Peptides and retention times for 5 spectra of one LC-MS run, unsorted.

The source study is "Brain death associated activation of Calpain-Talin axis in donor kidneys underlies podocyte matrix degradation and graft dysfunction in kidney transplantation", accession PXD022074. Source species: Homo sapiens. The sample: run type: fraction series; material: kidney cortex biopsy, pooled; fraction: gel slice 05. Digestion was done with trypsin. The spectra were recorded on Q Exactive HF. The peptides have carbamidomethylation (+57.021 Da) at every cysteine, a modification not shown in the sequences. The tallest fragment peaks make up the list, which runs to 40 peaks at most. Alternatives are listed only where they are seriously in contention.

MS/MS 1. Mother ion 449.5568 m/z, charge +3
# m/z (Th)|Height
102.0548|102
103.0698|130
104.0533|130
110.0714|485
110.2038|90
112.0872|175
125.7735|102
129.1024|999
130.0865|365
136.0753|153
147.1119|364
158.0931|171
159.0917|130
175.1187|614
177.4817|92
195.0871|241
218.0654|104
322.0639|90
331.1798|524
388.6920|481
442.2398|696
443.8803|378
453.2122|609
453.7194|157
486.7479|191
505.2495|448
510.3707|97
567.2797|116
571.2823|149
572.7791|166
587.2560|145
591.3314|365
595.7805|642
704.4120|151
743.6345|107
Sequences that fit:
1) RGLDEDRGSWR | almost certain, 99%
Identified fragments:
y1+ 175.12
y4+ 505.25
y5++ 331.18
y6++ 388.69
y7++ 453.21
y10++ 595.78
b4+ 442.24
b5+ 571.28
y1-NH3+ 158.09
precursor-NH3+++ 443.88
imm. E 102.05
imm. R-NH3 112.09
imm. W 159.09
Eluted at 30.2 min

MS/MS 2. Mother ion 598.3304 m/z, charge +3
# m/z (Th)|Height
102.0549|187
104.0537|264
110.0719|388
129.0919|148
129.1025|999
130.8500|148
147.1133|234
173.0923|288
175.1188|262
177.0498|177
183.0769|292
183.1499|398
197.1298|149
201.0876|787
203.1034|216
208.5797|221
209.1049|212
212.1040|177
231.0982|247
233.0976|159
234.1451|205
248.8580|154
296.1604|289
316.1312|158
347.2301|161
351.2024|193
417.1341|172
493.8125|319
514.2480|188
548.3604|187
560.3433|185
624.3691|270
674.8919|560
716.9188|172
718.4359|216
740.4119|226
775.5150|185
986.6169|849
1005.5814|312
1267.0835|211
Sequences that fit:
1) EALMTELSTVKDKLSK | almost certain, 99%
Identified fragments:
y1+ 147.11
y2+ 234.15
y3+ 347.23
y9+ 1005.58
y11++ 624.37
y12++ 674.89
y13++ 740.41
b2+ 201.09
y1-H2O+ 129.10
b2-H2O+ 183.08
b3-H2O+ 296.16
a1+ 102.05
a2+ 173.09
imm. M 104.05
Eluted at 50.1 min

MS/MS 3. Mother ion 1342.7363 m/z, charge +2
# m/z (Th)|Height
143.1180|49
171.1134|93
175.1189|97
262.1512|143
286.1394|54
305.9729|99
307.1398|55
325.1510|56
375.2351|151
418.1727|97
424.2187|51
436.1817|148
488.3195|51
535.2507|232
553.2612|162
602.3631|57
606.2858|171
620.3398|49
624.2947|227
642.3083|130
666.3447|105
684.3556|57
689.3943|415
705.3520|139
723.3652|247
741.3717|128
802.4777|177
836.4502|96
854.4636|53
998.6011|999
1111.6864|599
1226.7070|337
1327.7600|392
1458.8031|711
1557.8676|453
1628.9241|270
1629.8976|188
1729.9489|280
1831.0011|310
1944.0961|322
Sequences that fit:
1) AVEGPSTVLTTAVMTDLPVISNILSR | almost certain, 99%
Identified fragments:
y1+ 175.12
y2+ 262.15
y3+ 375.24
y4+ 488.32
y5+ 602.36
y6+ 689.39
y7+ 802.48
y9+ 998.60
y10+ 1111.69
y11+ 1226.71
y12+ 1327.76
y13+ 1458.80
y14+ 1557.87
y16+ 1729.95
y17+ 1831.00
y18+ 1944.10
b2+ 171.11
b7+ 642.31
b8+ 741.37
b9+ 854.46
b7-H2O+ 624.29
b8-H2O+ 723.37
b9-H2O+ 836.45
a2+ 143.12
VEG internal 286.14
Eluted at 78.7 min

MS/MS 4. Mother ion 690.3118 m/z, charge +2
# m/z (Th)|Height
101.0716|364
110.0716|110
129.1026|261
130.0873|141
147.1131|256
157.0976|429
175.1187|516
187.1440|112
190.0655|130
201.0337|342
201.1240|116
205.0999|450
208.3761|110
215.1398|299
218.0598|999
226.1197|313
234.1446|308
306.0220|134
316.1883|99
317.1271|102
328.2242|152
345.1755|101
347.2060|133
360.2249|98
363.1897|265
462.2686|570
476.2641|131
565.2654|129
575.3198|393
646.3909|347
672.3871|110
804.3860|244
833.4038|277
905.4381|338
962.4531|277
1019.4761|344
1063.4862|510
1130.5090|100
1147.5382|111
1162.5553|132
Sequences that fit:
1) GCVTEEENTNVK | almost certain, 99%
Identified fragments:
y1+ 147.11
y3+ 360.22
y5+ 575.32
y7+ 833.40
y8+ 962.45
y9+ 1063.49
y10+ 1162.56
b2+ 218.06
b3+ 317.13
y1-H2O+ 129.10
y1-NH3+ 130.09
a2+ 190.07
Eluted at 24.9 min

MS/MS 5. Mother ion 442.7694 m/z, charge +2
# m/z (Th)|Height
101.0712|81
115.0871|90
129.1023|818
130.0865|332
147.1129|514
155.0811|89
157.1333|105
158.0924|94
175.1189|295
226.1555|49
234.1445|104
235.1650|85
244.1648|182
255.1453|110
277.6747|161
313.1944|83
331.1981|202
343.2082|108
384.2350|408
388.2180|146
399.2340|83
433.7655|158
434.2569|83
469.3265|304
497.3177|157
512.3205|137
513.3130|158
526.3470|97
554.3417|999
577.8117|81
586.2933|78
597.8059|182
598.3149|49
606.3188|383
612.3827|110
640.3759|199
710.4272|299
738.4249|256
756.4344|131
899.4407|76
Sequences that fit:
1) RLNIGPSK | almost certain, 99%
Identified fragments:
y1+ 147.11
y2+ 234.14
y3+ 331.20
y4+ 388.22
b3+ 384.24
b4+ 497.32
b5+ 554.34
b5++ 277.67
b7+ 738.42
y1-H2O+ 129.10
y1-NH3+ 130.09
y6-NH3+ 598.31
y7-H2O+ 710.43
a4+ 469.33
a5+ 526.35
precursor-H2O++ 433.77
precursor-NH3++ 434.26
GP internal 155.08
Eluted at 24.9 min